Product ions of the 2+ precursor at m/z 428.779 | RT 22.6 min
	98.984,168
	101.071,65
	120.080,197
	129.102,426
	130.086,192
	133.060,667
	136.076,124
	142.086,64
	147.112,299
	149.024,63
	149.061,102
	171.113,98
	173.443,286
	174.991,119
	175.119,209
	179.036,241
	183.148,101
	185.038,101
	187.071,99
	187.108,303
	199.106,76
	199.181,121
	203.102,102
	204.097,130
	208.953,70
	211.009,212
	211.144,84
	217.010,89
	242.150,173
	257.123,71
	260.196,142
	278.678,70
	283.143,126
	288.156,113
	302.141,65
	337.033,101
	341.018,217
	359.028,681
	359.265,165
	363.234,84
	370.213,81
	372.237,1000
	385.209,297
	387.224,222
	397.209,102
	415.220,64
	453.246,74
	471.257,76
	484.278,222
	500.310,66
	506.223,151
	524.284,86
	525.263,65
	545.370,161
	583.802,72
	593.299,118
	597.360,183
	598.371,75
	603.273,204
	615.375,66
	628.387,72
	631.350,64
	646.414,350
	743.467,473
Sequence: LPTK[Carboxymethyl]VLK - leaning
Measured neutral mass: 855.543 Da
Ions assigned:
y6++	372.237
y6	743.467
y1-H2O	129.102
y5	646.414
y1	147.112
internal PTK[Carboxymethyl]	385.209
internal TK[Carboxymethyl]V	387.224
internal PTK[Carboxymethyl]V	484.278
y1-NH3	130.086
b5	597.360
y3	359.265
y4	545.370
y2	260.196
a2	183.148
y6-H2O++	363.234
b2	211.144
internal TK[Carboxymethyl]VL	500.310

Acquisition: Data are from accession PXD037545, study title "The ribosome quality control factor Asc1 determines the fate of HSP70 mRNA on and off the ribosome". The sample analysed here came from Saccharomyces cerevisiae. Proteins were subjected to digestion with trypsin. The measurements were made on Orbitrap Fusion.